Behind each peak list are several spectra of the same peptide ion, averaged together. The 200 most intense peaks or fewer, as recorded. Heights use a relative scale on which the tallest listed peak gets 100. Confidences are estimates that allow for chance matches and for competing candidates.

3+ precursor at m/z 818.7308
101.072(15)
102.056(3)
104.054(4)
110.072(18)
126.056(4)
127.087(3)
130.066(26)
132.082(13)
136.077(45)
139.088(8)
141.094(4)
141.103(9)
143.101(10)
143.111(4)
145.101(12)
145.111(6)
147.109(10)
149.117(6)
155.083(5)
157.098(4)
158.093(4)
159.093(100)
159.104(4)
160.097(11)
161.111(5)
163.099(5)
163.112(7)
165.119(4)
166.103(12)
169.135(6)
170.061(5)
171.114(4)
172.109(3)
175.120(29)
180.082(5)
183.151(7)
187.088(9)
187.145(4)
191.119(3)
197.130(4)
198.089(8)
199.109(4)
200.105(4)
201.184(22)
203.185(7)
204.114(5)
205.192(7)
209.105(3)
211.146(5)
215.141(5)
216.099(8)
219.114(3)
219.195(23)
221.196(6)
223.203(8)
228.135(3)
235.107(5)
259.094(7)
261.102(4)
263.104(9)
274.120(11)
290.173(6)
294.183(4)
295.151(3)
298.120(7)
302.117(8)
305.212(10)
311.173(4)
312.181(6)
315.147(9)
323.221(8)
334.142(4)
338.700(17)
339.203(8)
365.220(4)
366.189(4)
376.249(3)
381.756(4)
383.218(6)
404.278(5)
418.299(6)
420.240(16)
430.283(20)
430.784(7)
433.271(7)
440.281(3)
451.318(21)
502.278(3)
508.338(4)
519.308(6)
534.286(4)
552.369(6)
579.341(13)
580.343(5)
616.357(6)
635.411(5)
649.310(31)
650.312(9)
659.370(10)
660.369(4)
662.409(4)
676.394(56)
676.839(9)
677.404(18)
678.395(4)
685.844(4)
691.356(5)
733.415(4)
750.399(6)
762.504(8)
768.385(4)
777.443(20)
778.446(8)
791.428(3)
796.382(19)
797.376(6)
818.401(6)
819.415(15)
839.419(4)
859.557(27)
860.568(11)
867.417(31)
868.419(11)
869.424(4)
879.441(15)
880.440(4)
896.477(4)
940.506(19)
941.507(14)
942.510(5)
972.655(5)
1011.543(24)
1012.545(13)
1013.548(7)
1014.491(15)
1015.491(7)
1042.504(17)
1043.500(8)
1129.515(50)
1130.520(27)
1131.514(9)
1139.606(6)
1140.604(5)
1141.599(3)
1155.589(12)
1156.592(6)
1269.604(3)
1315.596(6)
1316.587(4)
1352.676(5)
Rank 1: [+304.2054]-DNDFAFDWQAYTPPVAHR
ID confidence: firm
Theoretical neutral mass: 2453.1707 Da | Share of listed intensity explained: 58% | Source protein: Methionine synthase (metH, P13009) | Residues: 911-928 | Protein's organism: Escherichia coli
Explained peaks:
y1 175.120
y2 312.181
y3 383.218
y5 579.341
y5++ 290.173
y6 676.394
y6++ 338.700
y7 777.443
y8 940.506
y9 1011.543
y10 1139.606
b1 420.240
b2 534.286
b3 649.310
b4 796.382
b5 867.417
b6 1014.491
b7 1129.515
b8 1315.596
y1-NH3 158.093
y2-NH3 295.151
y3-NH3 366.189
y6-NH3 659.370
a4 768.385
a5 839.419
int(PV-CO) 169.135
int(VA) 171.114
int(QA-CO) 172.109
int(FA-CO) 191.119
int(PV) 197.130
int(TP) 199.109
int(QA) 200.105
int(AH) 209.105
int(FA) 219.114
int(AY) 235.107
int(DF) 263.104
int(DW-CO) 274.120
int(PPV) 294.183
int(DW) 302.117
int(WQ) 315.147
int(DFA) 334.142
int(PPVA) 365.220
int(PPVAH) 502.278
immonium Q 101.072
immonium H 110.072
immonium Y 136.077
immonium W 159.093
tag ion 305.212
immonium W iso1 160.097
y6++ iso1 339.203
y5 iso1 580.343
b3 iso1 650.312
y6-NH3 iso1 660.369
y6 iso1 677.404
y6 iso2 678.395
y7 iso1 778.446
b4 iso1 797.376
b5 iso1 868.419
b5 iso2 869.424
y8 iso1 941.507
y8 iso2 942.510
y9 iso1 1012.545
y9 iso2 1013.548
b6 iso1 1015.491
b7 iso1 1130.520
b7 iso2 1131.514
y10 iso1 1140.604
y10 iso2 1141.599
b8 iso1 1316.587

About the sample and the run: Taxonomy: Escherichia coli. Fragmentation | HCD.